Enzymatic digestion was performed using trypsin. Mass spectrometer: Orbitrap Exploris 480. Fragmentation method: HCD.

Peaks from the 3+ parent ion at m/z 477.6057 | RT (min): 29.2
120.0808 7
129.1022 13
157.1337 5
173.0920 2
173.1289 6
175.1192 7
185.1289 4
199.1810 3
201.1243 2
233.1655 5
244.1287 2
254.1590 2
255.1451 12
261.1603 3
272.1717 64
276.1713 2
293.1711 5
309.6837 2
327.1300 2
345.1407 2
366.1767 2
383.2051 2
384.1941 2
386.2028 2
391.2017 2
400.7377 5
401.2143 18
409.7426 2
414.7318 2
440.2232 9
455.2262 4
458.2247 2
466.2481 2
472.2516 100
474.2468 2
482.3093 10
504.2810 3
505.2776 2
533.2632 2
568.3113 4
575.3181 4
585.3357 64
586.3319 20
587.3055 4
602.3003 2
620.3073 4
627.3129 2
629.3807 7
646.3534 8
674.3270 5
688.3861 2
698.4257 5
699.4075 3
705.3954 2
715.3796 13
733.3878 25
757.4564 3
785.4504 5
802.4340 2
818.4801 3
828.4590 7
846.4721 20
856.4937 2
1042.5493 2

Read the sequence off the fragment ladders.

The neutral mass of the precursor (m/z 477.6057, 3+) is 1429.795 Da.

y series (read from the C-terminus; start 19.018, water plus a proton):
y1 175.1192: +156.1014 = R
y2 272.1717: +97.0525 = P
y3 401.2143: +129.0426 = E
y4 472.2516: +71.0373 = A
y5 585.3357: +113.0841 = L/I
y6 698.4257: +113.0900 = L/I
y7 785.4504: +87.0247 = S
y8 856.4937: +71.0433 = A
y10 1042.5493: +186.0556 = a gap (could be A + D, or E + G, in either order)
From the last y ion to the intact peptide (MH+): 388.25 = an unresolved gap

The b-ion series, read from the N-terminus, with a start of 1.007 (one proton):
b2 261.1603: +260.1530 = a gap (could be F + L/I, in either order)
b4 504.2810: +243.1207 = a gap (could be D + K, or G + W, or R + S, in either order)
b5 575.3181: +71.0371 = A
b6 646.3534: +71.0353 = A
b7 733.3878: +87.0344 = S
b8 846.4721: +113.0843 = L/I

b 261.1603 plus y 1042.5493 differs from the neutral mass plus two protons by 128.10 = K
b 504.2810 plus y 1042.5493 differs from the neutral mass plus two protons by 115.02 = D

From these steps alone: {260.1530}KDAASLLAEPR. L stands for leucine or isoleucine, which have the same mass.

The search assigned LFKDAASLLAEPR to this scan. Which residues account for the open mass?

The gap of 260.1530 is LF, calculated 260.152.
Total: 1429.793 Da calculated, 1429.795 Da from the precursor.

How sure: 0.99
Fragment matches: y1 = 175.1192, y2 = 272.1717, y3 = 401.2143, y4 = 472.2516, y5 = 585.3357, y5++ = 293.1711, y6 = 698.4257, y7 = 785.4504, y8 = 856.4937, y10 = 1042.5493, b2 = 261.1603, b4 = 504.2810, b5 = 575.3181, b6 = 646.3534, b7 = 733.3878, b8 = 846.4721, y2-H2O = 254.1590, y2-NH3 = 255.1451, y3-H2O = 383.2051, y4-NH3 = 455.2262, y5-NH3 = 568.3113, b4-NH3++ = 244.1287, b7-H2O = 715.3796, b8-H2O = 828.4590, b8-H2O++ = 414.7318, a2 = 233.1655, a7 = 705.3954, a8 = 818.4801, int. LA-CO = 157.1337, int. SL-CO = 173.1289, int. LA = 185.1289, int. SL = 201.1243, int. FK = 276.1713, int. DAAS = 345.1407, int. KDAA = 386.2028, immonium F = 120.0808
Likely interfering peptide: RAPDFSKFPRLP, 3+, precursor 477.60. Ions: b4 = 440.2232, y4 = 482.3093, y5 = 629.3807, b6 = 674.3270